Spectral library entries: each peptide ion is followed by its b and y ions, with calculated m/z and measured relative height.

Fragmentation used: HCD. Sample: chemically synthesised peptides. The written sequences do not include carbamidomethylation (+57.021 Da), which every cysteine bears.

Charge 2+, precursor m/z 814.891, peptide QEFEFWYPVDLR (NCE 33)
175.119 : 15 y1
258.108 : 21 b2
288.203 : 100 y2
381.711 : 1 y6^2
403.230 : 6 y3
405.177 : 11 b3
502.298 : 1 y4
534.219 : 5 b4
599.351 : 64 y5
681.288 : 1 b5
762.414 : 54 y6
867.367 : 1 b6
948.494 : 50 y7
1030.431 : 1 b7
1095.562 : 36 y8
1224.605 : 18 y9
1371.673 : 23 y10
1500.716 : 2 y11

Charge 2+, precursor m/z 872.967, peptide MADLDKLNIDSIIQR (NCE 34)
175.119 : 30 y1
203.085 : 11 b2
303.178 : 23 y2
416.262 : 31 y3
451.226 : 7 b8^2
529.346 : 7 y4
616.378 : 38 y5
731.405 : 47 y6
844.489 : 25 y7
958.532 : 100 y8
1014.529 : 4 b9
1071.616 : 65 y9

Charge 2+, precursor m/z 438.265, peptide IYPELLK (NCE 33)
147.113 : 28 y1
260.197 : 20 y2
277.155 : 8 b2
300.192 : 15 y5^2
373.281 : 24 y3
502.324 : 12 y4
503.250 : 3 b4
599.376 : 100 y5
616.334 : 2 b5
762.440 : 20 y6

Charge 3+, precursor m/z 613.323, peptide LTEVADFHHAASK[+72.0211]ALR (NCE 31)
175.119 : 60 y1
215.139 : 45 b2
288.203 : 9 y2
344.182 : 16 b3
359.240 : 10 y3
457.224 : 1 b8^2
463.264 : 29 y8^2
525.754 : 3 b9^2
531.794 : 16 y9^2
561.272 : 1 b10^2
605.328 : 39 y10^2
640.307 : 2 b12^2
646.388 : 11 y5
662.841 : 23 y11^2
698.360 : 86 y12^2
717.425 : 29 y6
747.894 : 94 y13^2
788.462 : 58 y7
812.416 : 100 y14^2
832.426 : 1 b15^2
862.939 : 52 y15^2
925.521 : 51 y8
1062.580 : 16 y9
1209.649 : 8 y10

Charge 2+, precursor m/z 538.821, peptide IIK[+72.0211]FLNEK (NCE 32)
147.113 : 17 y1
227.175 : 13 b2
276.155 : 5 y2
390.198 : 18 y3
425.737 : 21 y6^2
427.292 : 13 b3
482.279 : 27 y7^2
503.282 : 27 y4
574.360 : 6 b4
650.351 : 58 y5
850.467 : 100 y6
930.529 : 1 b7
963.551 : 21 y7

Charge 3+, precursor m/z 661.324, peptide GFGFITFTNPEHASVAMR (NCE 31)
175.119 : 62 y1
205.097 : 93 b2
262.119 : 86 b3
306.159 : 4 y2
377.197 : 18 y3
386.200 : 26 y7^2
409.187 : 14 b4
476.265 : 7 y4
499.248 : 64 y9^2
522.271 : 6 b5
556.269 : 28 y10^2
563.297 : 18 y5
606.793 : 34 y11^2
634.334 : 46 y6
680.327 : 34 y12^2
730.851 : 74 y13^2
771.393 : 50 y7
787.393 : 33 y14^2
860.927 : 7 y15^2
889.438 : 9 y16^2
900.436 : 20 y8
997.488 : 100 y9
1111.531 : 15 y10
1212.579 : 17 y11
1359.647 : 8 y12
1460.695 : 8 y13

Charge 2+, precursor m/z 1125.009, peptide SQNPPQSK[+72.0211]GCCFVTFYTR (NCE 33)
175.119 : 22 y1
216.098 : 33 b2
276.167 : 13 y2
330.141 : 14 b3
439.230 : 19 y3
586.298 : 19 y4
687.346 : 29 y5
739.337 : 4 b7
786.414 : 11 y6
933.483 : 11 y7
960.443 : 9 y15^2
1017.464 : 100 y16^2
1822.825 : 4 y14
2033.921 : 5 y16

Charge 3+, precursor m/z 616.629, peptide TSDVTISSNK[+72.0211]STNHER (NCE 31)
175.119 : 100 y1
189.087 : 44 b2
304.114 : 81 b3
304.162 : 14 y2
403.182 : 12 b4
441.220 : 22 y3
529.255 : 11 y8^2
572.771 : 4 y9^2
656.311 : 30 y5
672.829 : 29 y11^2
704.346 : 6 b7
723.353 : 76 y12^2
743.343 : 40 y6
772.887 : 9 y13^2
791.378 : 4 b8
830.400 : 25 y14^2
837.384 : 14 b15^2
873.916 : 7 y15^2
943.459 : 6 y7
1057.502 : 6 y8
1144.534 : 33 y9
1231.566 : 47 y10

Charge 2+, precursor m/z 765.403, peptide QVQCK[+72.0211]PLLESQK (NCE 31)
147.113 : 42 y1
228.134 : 13 b2
275.171 : 27 y2
356.193 : 9 b3
362.203 : 27 y3
407.737 : 3 y7^2
463.742 : 1 b7^2
491.246 : 24 y4
604.330 : 28 y5
716.340 : 16 b5
717.414 : 3 y6
814.467 : 100 y7
1014.583 : 21 y8

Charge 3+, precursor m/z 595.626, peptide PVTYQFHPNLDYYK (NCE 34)
147.113 : 54 y1
197.128 : 55 b2
237.123 : 31 y3^2
298.176 : 16 b3
310.176 : 36 y2
456.727 : 7 y7^2
473.239 : 29 y3
525.256 : 7 y8^2
588.266 : 12 y4
589.298 : 4 b5
656.820 : 10 b11^2
662.820 : 5 y10^2
701.350 : 7 y5
736.366 : 6 b6
744.351 : 9 y11^2
794.875 : 33 y12^2
815.393 : 14 y6
844.409 : 8 y13^2
873.425 : 7 b7
912.446 : 100 y7
1049.505 : 28 y8
1196.573 : 16 y9
1312.632 : 4 b11
1324.632 : 4 y10

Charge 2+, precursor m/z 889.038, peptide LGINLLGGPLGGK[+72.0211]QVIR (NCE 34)
171.113 : 4 b2
175.119 : 8 y1
284.197 : 5 b3
288.203 : 3 y2
387.271 : 2 y3
398.240 : 23 b4
511.324 : 13 b5
515.330 : 3 y4
624.408 : 3 b6
715.446 : 2 y5
772.468 : 5 y6
829.489 : 14 y7
942.573 : 2 y8
1039.626 : 27 y9
1096.647 : 28 y10
1153.669 : 100 y11
1266.753 : 49 y12
1379.837 : 10 y13
1493.880 : 4 y14

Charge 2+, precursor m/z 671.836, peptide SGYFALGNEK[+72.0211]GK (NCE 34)
147.113 : 52 y1
204.134 : 14 y2
308.124 : 49 b3
404.250 : 30 y3
455.193 : 93 b4
526.230 : 17 b5
533.293 : 8 y4
704.357 : 100 y6
817.441 : 63 y7
888.479 : 71 y8
1035.547 : 33 y9
1196.558 : 10 b11

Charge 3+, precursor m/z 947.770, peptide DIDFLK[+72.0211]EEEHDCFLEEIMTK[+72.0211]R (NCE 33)
175.119 : 46 y1
229.118 : 60 b2
344.145 : 100 b3
375.235 : 23 y2
476.283 : 42 y3
491.214 : 22 b4
607.323 : 86 y4
720.407 : 66 y5
804.414 : 13 b6
849.450 : 51 y6
933.456 : 8 b7
978.492 : 76 y7
1091.577 : 39 y8
1238.645 : 20 y9